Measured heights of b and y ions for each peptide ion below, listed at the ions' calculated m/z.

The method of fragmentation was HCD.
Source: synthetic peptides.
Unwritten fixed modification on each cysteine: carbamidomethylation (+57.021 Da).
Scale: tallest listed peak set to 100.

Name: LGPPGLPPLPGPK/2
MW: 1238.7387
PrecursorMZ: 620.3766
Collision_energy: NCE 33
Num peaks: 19
147.113 11 y1
171.113 3 b2
244.166 69 y2
268.166 11 b3
301.187 1 y3
353.218 5 y7 2+
365.218 14 b4
398.240 23 y4
422.240 10 b5
486.797 18 y10 2+
535.324 100 b6
563.835 2 y12 2+
608.377 6 y6
705.429 78 y7
729.429 1 b8
818.513 3 y8
875.535 13 y9
972.588 46 y10
1069.641 1 y11

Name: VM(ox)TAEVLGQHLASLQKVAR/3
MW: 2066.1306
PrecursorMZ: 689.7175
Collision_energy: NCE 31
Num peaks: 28
175.119 12 y1
246.156 5 y2
247.111 33 b2
345.224 3 y3
348.159 8 b3
473.319 4 y4
493.311 2 y9 2+
541.769 2 b10 2+
548.238 3 b5
561.841 9 y10 2+
601.378 4 y5
625.870 2 y11 2+
647.307 2 b6
654.381 23 y12 2+
710.923 27 y13 2+
714.462 3 y6
760.457 30 y14 2+
801.494 13 y7
824.978 29 y15 2+
860.497 35 y16 2+
872.531 24 y8
911.021 100 y17 2+
945.471 2 b9
984.538 6 y18 2+
985.615 14 y9
1122.674 9 y10
1307.754 9 y12
1420.838 3 y13

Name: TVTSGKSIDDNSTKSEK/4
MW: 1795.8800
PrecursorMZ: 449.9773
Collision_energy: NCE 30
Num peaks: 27
147.113 16 y1
201.123 33 b2
276.155 2 y2
340.185 4 y6 2+
363.187 13 y3
397.206 11 y7 2+
446.225 3 b5
454.720 13 y8 2+
470.235 10 y13 3+
491.282 5 y4
499.246 26 y14 3+
512.233 16 y9 2+
532.929 100 y15 3+
565.951 3 y16 3+
568.775 5 y10 2+
592.330 10 y5
603.286 4 b12 2+
612.291 17 y11 2+
676.339 4 y12 2+
679.362 11 y6
704.849 23 y13 2+
748.365 16 y14 2+
793.405 4 y7
798.889 3 y15 2+
908.432 5 y8
1023.459 7 y9
1223.575 3 y11

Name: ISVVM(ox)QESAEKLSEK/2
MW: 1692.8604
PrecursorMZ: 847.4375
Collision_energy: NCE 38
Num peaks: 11
147.113 40 y1
201.123 100 b2
300.192 46 b3
363.187 37 y3
476.271 46 y4
604.366 56 y5
648.311 20 y11 2+
891.478 50 y8
1020.521 40 y9
1148.579 29 y10
1295.615 19 y11

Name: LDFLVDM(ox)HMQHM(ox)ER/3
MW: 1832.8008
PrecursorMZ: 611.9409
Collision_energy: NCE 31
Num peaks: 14
175.119 36 y1
229.118 80 b2
376.187 35 b3
492.711 14 y7 2+
559.754 8 b9 2+
566.228 21 y8 2+
588.256 13 y4
623.742 45 y9 2+
673.276 100 y10 2+
716.314 18 y5
729.818 44 y11 2+
803.352 52 y12 2+
847.355 24 y6
860.866 43 y13 2+

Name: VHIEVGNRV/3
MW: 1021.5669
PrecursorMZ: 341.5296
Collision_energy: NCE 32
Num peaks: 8
118.086 8 y1
237.135 90 b2
274.187 6 y2
350.219 46 b3
388.230 22 y3
445.252 100 y4
479.261 23 b4
544.320 7 y5

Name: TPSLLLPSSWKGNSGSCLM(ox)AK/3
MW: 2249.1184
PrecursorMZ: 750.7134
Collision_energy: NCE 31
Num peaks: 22
147.113 12 y1
199.108 23 b2
218.150 5 y2
286.140 11 b3
365.185 5 y3
399.224 17 b4
512.308 21 b5
584.776 5 y11 2+
625.392 6 b6
721.332 4 y13 2+
725.332 5 y6
764.848 5 y14 2+
782.354 10 y7
813.374 100 y15 2+
869.386 8 y8
869.916 33 y16 2+
926.458 21 y17 2+
983.000 6 y18 2+
1026.516 14 y19 2+
1040.450 21 y10
1168.545 5 y11
1625.741 5 y15

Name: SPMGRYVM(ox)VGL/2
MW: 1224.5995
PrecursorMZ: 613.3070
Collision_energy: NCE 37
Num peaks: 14
132.102 53 y1
185.092 49 b2
189.123 73 y2
288.192 15 y3
346.663 11 b6 2+
396.197 42 b7 2+
469.715 55 b8 2+
529.255 34 b5
692.318 33 b6
791.387 81 b7
910.482 30 y8
938.422 100 b8
1041.522 24 y9
1094.512 17 b10

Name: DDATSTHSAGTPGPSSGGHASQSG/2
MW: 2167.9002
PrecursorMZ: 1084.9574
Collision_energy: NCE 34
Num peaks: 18
302.098 22 b3
403.146 23 b4
586.258 23 y6
643.279 13 y7
700.301 39 y8
728.285 44 b7
787.333 24 y9
815.317 36 b8
860.862 26 b19 2+
886.354 21 b9
896.380 32 b20 2+
939.896 17 b21 2+
943.375 26 b10
969.930 16 y22 2+
971.418 28 y11
1028.439 19 y12
1044.423 36 b11
1125.492 100 y13

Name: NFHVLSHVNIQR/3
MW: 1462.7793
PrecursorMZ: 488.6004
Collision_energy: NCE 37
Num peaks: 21
175.119 26 y1
208.634 1 y3 2+
262.119 2 b2
303.178 11 y2
383.720 28 y6 2+
399.178 20 b3
416.262 18 y3
418.214 6 b7 2+
427.236 15 y7 2+
483.778 10 y8 2+
498.246 12 b4
530.305 100 y4
533.312 13 y9 2+
601.841 5 y10 2+
611.330 5 b5
629.373 69 y5
698.362 7 b6
766.432 14 y6
853.464 30 y7
966.548 34 y8
1065.616 9 y9

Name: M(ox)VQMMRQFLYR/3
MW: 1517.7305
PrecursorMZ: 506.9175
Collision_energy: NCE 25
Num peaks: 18
175.119 2 y1
226.137 1 y3 2+
247.111 9 b2
299.671 1 y4 2+
338.182 3 y2
375.170 4 b3
397.180 1 b6 2+
441.751 6 y6 2+
451.266 4 y3
506.210 1 b4
534.743 1 b8 2+
572.791 26 y8 2+
598.335 3 y4
636.821 100 y9 2+
686.355 17 y10 2+
726.393 2 y5
793.352 1 b6
921.410 1 b7